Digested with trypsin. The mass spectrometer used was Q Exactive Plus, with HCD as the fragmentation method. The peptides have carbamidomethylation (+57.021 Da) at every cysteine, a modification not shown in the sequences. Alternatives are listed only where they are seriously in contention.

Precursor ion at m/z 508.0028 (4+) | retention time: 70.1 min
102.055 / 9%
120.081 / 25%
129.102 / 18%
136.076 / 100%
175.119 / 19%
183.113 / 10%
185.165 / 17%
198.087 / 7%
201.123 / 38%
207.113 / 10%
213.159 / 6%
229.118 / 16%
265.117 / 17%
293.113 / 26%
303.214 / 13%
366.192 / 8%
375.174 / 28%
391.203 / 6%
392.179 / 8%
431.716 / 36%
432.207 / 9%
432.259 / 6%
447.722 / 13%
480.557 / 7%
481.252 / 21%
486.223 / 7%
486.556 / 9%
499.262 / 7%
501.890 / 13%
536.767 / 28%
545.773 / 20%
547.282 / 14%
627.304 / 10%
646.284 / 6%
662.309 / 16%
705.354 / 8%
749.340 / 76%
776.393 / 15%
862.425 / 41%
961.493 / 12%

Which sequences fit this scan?
FKDISNAYEVLSDDEKR
Reliability: very high, 99%

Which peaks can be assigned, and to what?
mz,ion
175.119,y1+
303.214,y2+
432.259,y3+
547.282,y4+
662.309,y5+
749.340,y6+
375.174,y6++
862.425,y7+
431.716,y7++
961.493,y8+
481.252,y8++
545.773,y9++
627.304,y10++
705.354,b6+
776.393,b7+
536.767,y9-H2O++
183.113,IS-H2O internal
185.165,VL-CO internal
201.123,IS internal
213.159,VL internal
229.118,DI internal
265.117,YE-CO internal
293.113,YE internal
392.179,YEV internal
102.055,Imm-E
120.081,Imm-F
136.076,Imm-Y

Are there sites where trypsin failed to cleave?
Missed sites: 2, after K2 and K16.